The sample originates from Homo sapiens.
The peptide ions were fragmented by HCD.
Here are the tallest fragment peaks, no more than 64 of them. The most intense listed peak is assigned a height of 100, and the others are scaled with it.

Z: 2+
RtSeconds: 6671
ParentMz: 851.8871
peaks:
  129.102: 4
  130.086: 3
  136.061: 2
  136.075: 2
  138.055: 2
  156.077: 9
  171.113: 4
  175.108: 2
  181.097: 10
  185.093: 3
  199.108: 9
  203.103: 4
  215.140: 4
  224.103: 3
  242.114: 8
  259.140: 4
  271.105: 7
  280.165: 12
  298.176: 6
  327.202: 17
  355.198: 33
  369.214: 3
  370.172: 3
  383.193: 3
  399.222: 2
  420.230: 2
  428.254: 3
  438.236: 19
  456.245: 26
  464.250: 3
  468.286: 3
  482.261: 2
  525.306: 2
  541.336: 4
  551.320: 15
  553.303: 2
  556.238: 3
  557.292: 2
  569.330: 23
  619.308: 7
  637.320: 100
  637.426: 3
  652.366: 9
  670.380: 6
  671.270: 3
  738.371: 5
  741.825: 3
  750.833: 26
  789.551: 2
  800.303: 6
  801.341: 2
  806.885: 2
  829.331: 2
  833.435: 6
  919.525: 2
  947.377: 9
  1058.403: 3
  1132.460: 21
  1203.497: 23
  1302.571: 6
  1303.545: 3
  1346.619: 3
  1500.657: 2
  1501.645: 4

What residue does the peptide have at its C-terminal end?
It is histidine (H).

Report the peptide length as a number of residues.
Length: 16 residues.

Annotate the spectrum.
y1 +H	156.077
y2 +D	271.105
y3 +V	370.172
y5 +AD	556.238
y6 +D	671.270
y7 +E	800.303
y8 +F	947.377
y10 +GQ	1132.460
y11 +A	1203.497
y12 +V	1302.571
y14 +PT	1500.657
y14^2+	750.833
b2 +TT	203.103
y9-17	1058.403
y14-18^2+	741.825
b2-18	185.093
b4-18	383.193
b5-18	482.261
b6-18	553.303
b8-18	738.371
a2	175.108
internal PTV-18	280.165
internal PTV	298.176
internal PTVA	369.214

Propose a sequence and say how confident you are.
TTPTVAGQFEDADVDH
How sure: 99%
Lower-ranked matches: n/a

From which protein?
Methylosome subunit pICln (CLNS1A, P54105), residues 222 to 237.

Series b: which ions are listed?
b2.

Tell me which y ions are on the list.
y1, y2, y3, y5, y6, y7, y8, y10, y11, y12 and y14.